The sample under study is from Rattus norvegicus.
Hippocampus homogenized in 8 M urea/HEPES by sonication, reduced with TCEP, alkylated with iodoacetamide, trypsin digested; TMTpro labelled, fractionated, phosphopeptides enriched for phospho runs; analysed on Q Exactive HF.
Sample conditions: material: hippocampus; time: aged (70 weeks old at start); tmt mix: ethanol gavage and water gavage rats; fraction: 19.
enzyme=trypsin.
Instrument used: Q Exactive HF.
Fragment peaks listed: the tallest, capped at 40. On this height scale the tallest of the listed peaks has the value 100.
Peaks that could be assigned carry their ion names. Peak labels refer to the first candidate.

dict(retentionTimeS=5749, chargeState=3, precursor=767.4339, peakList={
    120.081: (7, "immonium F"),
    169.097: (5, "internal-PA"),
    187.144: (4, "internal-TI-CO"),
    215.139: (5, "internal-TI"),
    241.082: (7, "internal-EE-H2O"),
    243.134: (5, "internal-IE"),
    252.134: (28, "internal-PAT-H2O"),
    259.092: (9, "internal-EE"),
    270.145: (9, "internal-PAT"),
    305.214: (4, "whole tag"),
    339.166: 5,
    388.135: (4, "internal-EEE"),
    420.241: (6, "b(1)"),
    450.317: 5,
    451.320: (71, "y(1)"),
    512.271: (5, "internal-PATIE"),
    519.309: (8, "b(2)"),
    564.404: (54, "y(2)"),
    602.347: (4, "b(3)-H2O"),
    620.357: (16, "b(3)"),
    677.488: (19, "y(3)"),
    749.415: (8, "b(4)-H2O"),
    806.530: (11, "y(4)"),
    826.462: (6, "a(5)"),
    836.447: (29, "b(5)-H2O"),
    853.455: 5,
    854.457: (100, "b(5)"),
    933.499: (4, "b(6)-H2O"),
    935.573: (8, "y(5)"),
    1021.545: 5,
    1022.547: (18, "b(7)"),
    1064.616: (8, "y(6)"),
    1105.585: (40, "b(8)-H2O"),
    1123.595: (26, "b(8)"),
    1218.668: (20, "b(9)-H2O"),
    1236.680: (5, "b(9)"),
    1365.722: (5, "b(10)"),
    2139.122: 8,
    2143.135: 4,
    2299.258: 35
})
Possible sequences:
1. (tmtpro)-DVTFSPATIEEELIK(tmtpro) [0.99]
Molecular formula: C92[13C]14H172N18[15N]4O33
Precursor error: -0.4 ppm
Backbone bonds with an ion: 12 of 14
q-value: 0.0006
Neutral mass: 2299.280 Da